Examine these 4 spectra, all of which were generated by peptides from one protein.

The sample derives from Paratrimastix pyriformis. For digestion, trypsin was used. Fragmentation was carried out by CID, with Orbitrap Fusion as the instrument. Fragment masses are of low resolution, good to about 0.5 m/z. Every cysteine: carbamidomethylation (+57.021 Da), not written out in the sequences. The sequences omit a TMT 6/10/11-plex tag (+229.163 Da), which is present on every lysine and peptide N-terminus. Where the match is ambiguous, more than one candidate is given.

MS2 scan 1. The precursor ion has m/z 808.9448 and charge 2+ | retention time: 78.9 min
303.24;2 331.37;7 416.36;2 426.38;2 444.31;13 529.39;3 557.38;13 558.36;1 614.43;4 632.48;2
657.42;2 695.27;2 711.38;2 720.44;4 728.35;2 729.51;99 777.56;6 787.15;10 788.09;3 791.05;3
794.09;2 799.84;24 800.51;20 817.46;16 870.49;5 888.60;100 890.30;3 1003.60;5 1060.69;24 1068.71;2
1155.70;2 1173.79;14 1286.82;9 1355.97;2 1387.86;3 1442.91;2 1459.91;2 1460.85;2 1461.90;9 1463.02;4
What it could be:
* TLLGDAPGGGSTVSR	99%
Annotated peaks:
303.24 → a1
331.37 → b1
416.36 → a2
426.38 → b2-H2O
444.31 → b2
529.39 → a3
557.38 → b3
558.36 → b3+i
614.43 → b4
711.38 → b5-H2O
720.44 → y8
729.51 → b5
799.84 → prec-H2O^2
817.46 → y9
870.49 → y10-H2O
888.60 → y10
1003.60 → y11
1060.69 → y12
1068.71 → b10
1173.79 → y13
1286.82 → y14
1355.97 → b13
1442.91 → b14

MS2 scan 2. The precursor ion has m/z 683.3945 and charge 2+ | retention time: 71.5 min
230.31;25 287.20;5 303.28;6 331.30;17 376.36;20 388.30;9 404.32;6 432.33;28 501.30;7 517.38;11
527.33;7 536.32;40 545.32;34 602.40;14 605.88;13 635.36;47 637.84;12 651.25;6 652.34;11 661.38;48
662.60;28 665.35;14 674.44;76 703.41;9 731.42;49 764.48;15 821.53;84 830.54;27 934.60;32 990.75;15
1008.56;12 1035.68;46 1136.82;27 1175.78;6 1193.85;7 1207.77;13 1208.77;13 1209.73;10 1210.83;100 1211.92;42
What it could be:
* TTLGEVCK	99%
Annotated peaks:
303.28 → a1
331.30 → b1
376.36 → y1
404.32 → a2
432.33 → b2
517.38 → a3
527.33 → b3-H2O
536.32 → y2
545.32 → b3
602.40 → b4
635.36 → y3
674.44 → prec-H2O^2
731.42 → b5
764.48 → y4
821.53 → y5
830.54 → b6
934.60 → y6
1035.68 → y7

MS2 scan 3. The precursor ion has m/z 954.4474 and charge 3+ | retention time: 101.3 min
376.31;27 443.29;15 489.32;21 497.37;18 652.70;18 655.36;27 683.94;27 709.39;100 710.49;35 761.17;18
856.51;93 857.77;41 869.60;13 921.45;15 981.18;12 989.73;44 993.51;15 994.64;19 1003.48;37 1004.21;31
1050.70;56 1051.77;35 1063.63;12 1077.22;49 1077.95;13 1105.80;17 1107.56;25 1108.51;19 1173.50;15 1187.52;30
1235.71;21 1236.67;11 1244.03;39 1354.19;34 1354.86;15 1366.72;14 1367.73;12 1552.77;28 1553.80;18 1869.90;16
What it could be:
* GGVCGTCGEQMADCVGHFGYIK	99%
Annotated peaks:
376.31 → y1
443.29 → b3
489.32 → y2
497.37 → y6^2
652.70 → y3
655.36 → y9^2
683.94 → b11^2
709.39 → y4
710.49 → y4+i
761.17 → b6
856.51 → y5
921.45 → b7
993.51 → y6
994.64 → b17-H2O^2
1003.48 → b17^2
1050.70 → y7
1051.77 → y7+i
1077.22 → b18^2
1105.80 → b19^2
1107.56 → b9
1108.51 → b9+i
1235.71 → b10
1236.67 → b10+i
1244.03 → b21^2
1366.72 → b11
1367.73 → b11+i
1552.77 → b13
1553.80 → b13+i

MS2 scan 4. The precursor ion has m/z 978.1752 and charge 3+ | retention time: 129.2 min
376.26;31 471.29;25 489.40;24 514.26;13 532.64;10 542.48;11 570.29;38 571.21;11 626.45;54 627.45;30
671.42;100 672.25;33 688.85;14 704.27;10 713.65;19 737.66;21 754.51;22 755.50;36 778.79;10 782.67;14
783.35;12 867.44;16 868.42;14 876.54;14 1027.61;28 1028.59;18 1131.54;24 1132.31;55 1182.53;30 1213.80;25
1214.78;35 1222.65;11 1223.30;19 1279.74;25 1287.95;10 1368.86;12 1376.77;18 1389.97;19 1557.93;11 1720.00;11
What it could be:
* LQVTPPDTTGEGMYWCLQHLK	99%
Annotated peaks:
376.26 → y1
471.29 → b2
489.40 → y2
514.26 → y6^2
542.48 → a3
570.29 → b3
571.21 → b3+i
626.45 → y3
671.42 → b4
672.25 → b4+i
688.85 → y8^2
713.65 → b12^2
754.51 → y4
778.79 → b13^2
783.35 → y10^2
1027.61 → y6
1028.59 → y6+i
1131.54 → y17^2
1182.53 → y18^2 or b9
1213.80 → y7 or b19-H2O^2
1368.86 → b11
1376.77 → y8
1720.00 → b14

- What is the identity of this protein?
  DNA-directed RNA polymerase subunit (PAPYR_1199, A0ABQ8UWU1).

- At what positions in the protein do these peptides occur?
  GGVCGTCGEQMADCVGHFGYIK (59-80), TTLGEVCK (1166-1173), LQVTPPDTTGEGMYWCLQHLK (1232-1252), TLLGDAPGGGSTVSR (1422-1436).

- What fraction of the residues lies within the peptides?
  4% of the protein: 66 of 1470 residues.